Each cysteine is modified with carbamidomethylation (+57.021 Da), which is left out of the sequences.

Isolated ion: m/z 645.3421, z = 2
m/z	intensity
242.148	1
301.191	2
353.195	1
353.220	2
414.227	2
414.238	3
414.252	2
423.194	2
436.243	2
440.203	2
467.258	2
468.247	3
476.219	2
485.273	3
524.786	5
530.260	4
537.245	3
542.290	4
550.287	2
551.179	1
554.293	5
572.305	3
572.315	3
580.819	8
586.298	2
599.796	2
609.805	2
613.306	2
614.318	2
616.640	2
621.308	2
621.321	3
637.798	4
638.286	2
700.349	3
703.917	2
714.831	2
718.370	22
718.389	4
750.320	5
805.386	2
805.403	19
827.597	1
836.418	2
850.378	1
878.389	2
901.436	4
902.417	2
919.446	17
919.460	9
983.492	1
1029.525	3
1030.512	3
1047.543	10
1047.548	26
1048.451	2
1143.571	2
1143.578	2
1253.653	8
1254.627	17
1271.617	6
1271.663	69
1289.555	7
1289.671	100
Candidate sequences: {"EIKNSPANTSTK": 0.99}
Mods: none; Elemental formula: C53H92N16O21; Monoisotopic mass: 1288.6623 Da; Precursor error: +5.7 ppm; Cleavages seen: 9 of 11; Organism: Chryseobacterium nematophagum; Measured neutral mass: 1288.670 Da; Residues whose order the peaks leave open: T9-T11
Ions assigned: {"parent+": 1289.67, "y(7)+": 718.37, "y(8)+": 805.40, "y(9)+": 919.45, "y(10)+": 1047.54, "y(11)++": 580.82, "b(5)-H2O+": 554.29, "y(9)-H2O+": 901.44, "y(10)-H2O+": 1029.53, "y(6)+": 621.32, "y(10)-NH3+": 1030.51, "y(7)-H2O+": 700.35, "b(5)+": 572.31, "b(4)-NH3+": 468.25, "b(4)+": 485.27, "b(11)+": 1143.57, "b(8)-H2O+": 836.42, "b(3)-H2O+": 353.22, "y(11)-NH3+": 1143.58, "y(9)-NH3+": 902.42, "b(4)-H2O+": 467.26, "y(5)+": 550.29, "y(4)+": 436.24}

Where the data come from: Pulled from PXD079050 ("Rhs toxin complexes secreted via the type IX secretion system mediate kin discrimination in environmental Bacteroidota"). This one is from Chryseobacterium nematophagum. The digestion used trypsin. The peptides were measured on timsTOF HT.